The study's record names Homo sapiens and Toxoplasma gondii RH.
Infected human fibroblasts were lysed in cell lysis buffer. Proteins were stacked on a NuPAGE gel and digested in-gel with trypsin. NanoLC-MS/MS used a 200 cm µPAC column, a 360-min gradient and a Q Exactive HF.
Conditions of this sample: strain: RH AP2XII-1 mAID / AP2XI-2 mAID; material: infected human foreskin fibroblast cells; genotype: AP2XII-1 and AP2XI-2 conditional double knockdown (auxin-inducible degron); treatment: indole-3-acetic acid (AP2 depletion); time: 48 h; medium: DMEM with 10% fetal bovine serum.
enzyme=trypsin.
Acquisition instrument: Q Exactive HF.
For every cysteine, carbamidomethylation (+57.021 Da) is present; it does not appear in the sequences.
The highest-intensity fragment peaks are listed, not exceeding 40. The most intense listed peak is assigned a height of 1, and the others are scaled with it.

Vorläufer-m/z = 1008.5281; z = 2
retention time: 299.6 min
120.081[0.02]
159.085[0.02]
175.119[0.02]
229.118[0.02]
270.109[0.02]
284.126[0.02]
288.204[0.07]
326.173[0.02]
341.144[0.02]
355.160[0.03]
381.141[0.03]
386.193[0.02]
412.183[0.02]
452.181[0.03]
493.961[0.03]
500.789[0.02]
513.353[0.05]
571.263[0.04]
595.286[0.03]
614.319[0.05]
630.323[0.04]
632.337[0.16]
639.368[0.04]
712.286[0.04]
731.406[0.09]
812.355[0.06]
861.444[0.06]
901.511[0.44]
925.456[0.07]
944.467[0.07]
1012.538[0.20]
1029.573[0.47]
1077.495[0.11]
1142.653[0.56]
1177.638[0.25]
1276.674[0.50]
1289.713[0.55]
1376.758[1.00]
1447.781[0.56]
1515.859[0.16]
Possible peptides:
1. VEGPDAASFLQGLVTQDLR 99%
Formula: C88H142N24O30; Theoretical neutral mass: 2015.0324 Da; Mass error: +4.6 ppm; Bond coverage: 11 of 18; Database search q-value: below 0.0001
Peak annotations:
mz,ion
120.081,imm(F)
175.119,y1
229.118,b2
270.109,int. GPD
284.126,int. EGP
288.204,y2
341.144,int. GPDA
355.160,int. PDAA
632.337,y5
731.406,y6
901.511,y8
1012.538,y9-NH3
1029.573,y9
1142.653,y10
1289.713,y11
1376.758,y12
1447.781,y13